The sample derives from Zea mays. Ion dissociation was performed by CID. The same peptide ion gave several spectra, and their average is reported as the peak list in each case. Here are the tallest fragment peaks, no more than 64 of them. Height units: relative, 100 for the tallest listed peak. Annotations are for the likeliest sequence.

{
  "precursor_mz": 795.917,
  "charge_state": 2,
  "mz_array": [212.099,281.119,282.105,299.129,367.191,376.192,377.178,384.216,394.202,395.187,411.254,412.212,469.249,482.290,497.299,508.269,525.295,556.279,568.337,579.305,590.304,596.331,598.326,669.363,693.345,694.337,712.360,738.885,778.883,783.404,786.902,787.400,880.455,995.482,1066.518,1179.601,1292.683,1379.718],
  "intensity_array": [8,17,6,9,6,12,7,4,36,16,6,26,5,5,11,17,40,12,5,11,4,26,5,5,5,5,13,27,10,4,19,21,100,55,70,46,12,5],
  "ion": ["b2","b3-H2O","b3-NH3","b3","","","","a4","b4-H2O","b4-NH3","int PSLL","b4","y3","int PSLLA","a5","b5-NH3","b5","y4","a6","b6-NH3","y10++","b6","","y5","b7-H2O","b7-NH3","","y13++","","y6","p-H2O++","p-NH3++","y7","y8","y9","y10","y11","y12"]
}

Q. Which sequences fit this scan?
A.
1. NPSLLADPNLSFFR, 0.99